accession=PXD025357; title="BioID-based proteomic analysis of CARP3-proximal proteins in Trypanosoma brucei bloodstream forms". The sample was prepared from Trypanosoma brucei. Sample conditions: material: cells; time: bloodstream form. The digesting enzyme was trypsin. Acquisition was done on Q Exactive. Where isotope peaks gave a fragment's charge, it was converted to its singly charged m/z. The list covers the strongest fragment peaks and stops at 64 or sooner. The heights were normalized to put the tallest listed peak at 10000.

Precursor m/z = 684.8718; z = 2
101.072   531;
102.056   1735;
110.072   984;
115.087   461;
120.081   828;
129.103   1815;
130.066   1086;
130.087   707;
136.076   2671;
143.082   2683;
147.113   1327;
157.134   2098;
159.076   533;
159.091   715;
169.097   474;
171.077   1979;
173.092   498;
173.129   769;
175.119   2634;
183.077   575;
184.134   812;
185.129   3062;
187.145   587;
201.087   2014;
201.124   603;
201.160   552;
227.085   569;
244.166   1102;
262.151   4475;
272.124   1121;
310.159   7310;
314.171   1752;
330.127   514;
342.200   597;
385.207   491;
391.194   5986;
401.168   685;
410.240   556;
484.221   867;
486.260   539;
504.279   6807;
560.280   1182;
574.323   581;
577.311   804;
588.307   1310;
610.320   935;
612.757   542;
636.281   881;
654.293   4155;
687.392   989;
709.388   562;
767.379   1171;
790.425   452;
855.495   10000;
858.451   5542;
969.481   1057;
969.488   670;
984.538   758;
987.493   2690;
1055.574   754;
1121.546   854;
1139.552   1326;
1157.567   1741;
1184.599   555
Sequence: LAEAEPALQEAVK
Posterior probability: 0.99
Modifications: none
Chemical formula: C60H101N15O21
Monoisotopic mass: 1367.7296 Da
Explained intensity: 28%
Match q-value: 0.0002
Labelled peaks:
101.072   531 "imm. Q";
102.056   1735 "imm. E";
110.072   984 "unknown";
115.087   461 "unknown";
120.081   828 "unknown";
129.103   1815 "y_1-H2O";
130.066   1086 "unknown";
130.087   707 "y_1-NH3";
136.076   2671 "unknown";
143.082   2683 "unknown";
147.113   1327 "y_1";
157.134   2098 "a_2";
159.076   533 "unknown";
159.091   715 "unknown";
169.097   474 "unknown";
171.077   1979 "unknown";
173.092   498 "unknown";
173.129   769 "unknown";
175.119   2634 "unknown";
183.077   575 "unknown";
184.134   812 "unknown";
185.129   3062 "b_2";
187.145   587 "unknown";
201.087   2014 "unknown";
201.124   603 "unknown";
201.160   552 "unknown";
227.085   569 "unknown";
244.166   1102 "unknown";
262.151   4475 "unknown";
272.124   1121 "internal-AEA";
310.159   7310 "unknown";
314.171   1752 "b_3";
330.127   514 "internal-EAE";
342.200   597 "unknown";
385.207   491 "b_4";
391.194   5986 "unknown";
401.168   685 "internal-AEAE";
410.240   556 "internal-PALQ";
484.221   867 "unknown";
486.260   539 "unknown";
504.279   6807 "unknown";
560.280   1182 "unknown";
574.323   581 "y_5";
577.311   804 "unknown";
588.307   1310 "unknown";
610.320   935 "internal-PALQEA";
612.757   542 "unknown";
636.281   881 "unknown";
654.293   4155 "unknown";
687.392   989 "unknown";
709.388   562 "unknown";
767.379   1171 "unknown";
790.425   452 "unknown";
855.495   10000 "y_8";
858.451   5542 "unknown";
969.481   1057 "unknown";
969.488   670 "unknown";
984.538   758 "y_9";
987.493   2690 "unknown";
1055.574   754 "y_10";
1121.546   854 "unknown";
1139.552   1326 "unknown";
1157.567   1741 "unknown";
1184.599   555 "unknown"